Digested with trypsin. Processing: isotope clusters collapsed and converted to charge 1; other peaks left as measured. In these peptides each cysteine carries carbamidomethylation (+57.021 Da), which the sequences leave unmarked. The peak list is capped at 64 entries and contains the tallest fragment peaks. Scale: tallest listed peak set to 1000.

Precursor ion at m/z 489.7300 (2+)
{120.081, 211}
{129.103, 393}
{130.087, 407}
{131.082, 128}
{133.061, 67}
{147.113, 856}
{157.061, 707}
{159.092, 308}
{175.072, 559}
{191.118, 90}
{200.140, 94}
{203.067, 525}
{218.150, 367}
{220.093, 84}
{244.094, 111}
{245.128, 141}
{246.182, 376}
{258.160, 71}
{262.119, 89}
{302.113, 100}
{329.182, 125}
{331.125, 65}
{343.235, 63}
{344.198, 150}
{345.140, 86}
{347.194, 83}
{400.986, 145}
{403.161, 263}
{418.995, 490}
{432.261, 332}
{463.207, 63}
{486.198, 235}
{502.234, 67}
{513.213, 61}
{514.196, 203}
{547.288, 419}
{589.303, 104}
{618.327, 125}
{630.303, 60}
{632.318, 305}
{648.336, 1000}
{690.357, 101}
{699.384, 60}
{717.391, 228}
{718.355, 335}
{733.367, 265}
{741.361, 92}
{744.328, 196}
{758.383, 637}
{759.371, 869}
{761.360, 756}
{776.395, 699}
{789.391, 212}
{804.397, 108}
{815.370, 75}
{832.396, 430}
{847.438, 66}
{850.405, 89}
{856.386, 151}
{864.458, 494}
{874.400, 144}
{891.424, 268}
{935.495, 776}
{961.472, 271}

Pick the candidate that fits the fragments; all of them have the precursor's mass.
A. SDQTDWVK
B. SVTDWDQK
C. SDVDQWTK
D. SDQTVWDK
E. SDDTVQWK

Option A.

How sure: 99%
Annotation:
- 648.336: y5
- 759.371: y6-NH3
- 147.113: y1
- 776.395: y6
- 758.383: y6-H2O
- 175.072: a2
- 203.067: b2
- 547.288: y4
- 130.087: y1-NH3
- 129.103: y1-H2O
- 246.182: y2
- 432.261: y3
- 159.092: Imm-W
- 891.424: y7
- 403.161: TDW internal
- 874.400: y7-NH3
- 244.094: DQ internal
- 302.113: DW internal
- 345.140: DQT internal
- 502.234: TDWV internal
- 331.125: b3